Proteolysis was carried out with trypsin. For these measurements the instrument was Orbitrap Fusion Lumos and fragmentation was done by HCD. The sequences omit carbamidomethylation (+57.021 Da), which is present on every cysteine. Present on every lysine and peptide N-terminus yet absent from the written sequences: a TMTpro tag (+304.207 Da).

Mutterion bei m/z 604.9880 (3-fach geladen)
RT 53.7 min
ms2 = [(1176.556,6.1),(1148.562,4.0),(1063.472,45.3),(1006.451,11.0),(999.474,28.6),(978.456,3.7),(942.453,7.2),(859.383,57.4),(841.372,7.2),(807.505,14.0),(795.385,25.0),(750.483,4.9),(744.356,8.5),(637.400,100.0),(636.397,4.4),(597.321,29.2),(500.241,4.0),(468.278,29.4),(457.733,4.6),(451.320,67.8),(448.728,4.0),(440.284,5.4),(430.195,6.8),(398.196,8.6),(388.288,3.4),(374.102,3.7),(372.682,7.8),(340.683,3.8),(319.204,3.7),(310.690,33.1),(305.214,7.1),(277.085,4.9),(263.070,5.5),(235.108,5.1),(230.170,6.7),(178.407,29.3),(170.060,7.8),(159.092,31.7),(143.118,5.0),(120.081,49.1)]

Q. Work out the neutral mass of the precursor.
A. (m/z − 1.00728) × 3 = 1811.942 Da.

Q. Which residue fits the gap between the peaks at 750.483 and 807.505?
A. The spacing of 57.022 matches glycine (G), whose residue mass is 57.021.

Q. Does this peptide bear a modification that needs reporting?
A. Yes. Modification(s): oxidation on M3.

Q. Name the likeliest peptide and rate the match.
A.
1) YEM[Oxidation]DFGIWK (near certain, 99%)

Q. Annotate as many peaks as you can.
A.
| m/z | ion |
|---|---|
| 451.320 | y1 |
| 637.400 | y2 |
| 319.204 | y2^2 |
| 750.483 | y3 |
| 807.505 | y4 |
| 468.278 | b1 |
| 597.321 | b2 |
| 744.356 | b3 |
| 859.383 | b4 |
| 1006.451 | b5 |
| 1063.472 | b6 |
| 1176.556 | b7 |
| 310.690 | y2-17^2 |
| 795.385 | b4-64 |
| 841.372 | b4-18 |
| 942.453 | b5-64 |
| 999.474 | b6-64 |
| 440.284 | a1 |
| 978.456 | a5 |
| 1148.562 | a7 |
| 263.070 | M[Oxidation]D internal |
| 277.085 | EM[Oxidation] internal |
| 120.081 | immonium F |
| 159.092 | immonium W |
| 305.214 | tag ion |

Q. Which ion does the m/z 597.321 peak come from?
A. That's b2 at m/z 597.321, in other words the first 2 residues (YE), charge 1+.

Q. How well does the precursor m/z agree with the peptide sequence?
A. The m/z calculates to 604.9877, so the error is +0.5 ppm.

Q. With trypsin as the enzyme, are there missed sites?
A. No missed sites.